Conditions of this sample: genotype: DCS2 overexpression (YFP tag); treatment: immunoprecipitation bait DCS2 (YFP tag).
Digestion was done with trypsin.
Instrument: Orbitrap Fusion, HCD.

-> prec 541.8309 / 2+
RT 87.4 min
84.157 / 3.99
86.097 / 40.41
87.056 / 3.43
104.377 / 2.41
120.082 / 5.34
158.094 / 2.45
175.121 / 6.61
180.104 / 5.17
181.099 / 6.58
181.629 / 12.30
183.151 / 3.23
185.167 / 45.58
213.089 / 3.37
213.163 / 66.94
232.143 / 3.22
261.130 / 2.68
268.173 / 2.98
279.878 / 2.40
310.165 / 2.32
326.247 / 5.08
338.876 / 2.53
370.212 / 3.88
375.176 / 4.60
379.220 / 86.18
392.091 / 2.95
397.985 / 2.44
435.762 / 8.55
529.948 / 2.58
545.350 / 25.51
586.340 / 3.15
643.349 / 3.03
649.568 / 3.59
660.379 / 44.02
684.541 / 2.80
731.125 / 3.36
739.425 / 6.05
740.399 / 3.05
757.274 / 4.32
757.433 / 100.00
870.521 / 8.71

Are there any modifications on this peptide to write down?
No modifications to list.

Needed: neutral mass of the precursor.
Using (m/z − 1.00728) × 2, the mass is 1081.647 Da.

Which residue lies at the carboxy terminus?
That is arginine (R).

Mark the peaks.
y1 +R at 175.12, y5 at 545.35, y6 +D at 660.38, y7 +P at 757.43, y7^2 at 379.22, y8 +L at 870.52, y8^2 at 435.76, b2 +LV at 213.16, b3 +L at 326.25, y1-NH3 at 158.09, y6-NH3 at 643.35, y7-H2O at 739.43, y7-NH3 at 740.40, y7-H2O^2 at 370.21, a2 at 185.17, int. PD at 213.09, imm(L/I) at 86.10

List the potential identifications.
LVLPDGSILR (confidence 99%)

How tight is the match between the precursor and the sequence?
Compared with the calculated m/z (541.8320), the error amounts to -2.1 ppm.

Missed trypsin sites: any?
Count: 0.

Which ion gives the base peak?
Identity of m/z 757.433: y7 - the last 7 residues (PDGSILR), charge 1+.

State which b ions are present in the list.
b2 and b3.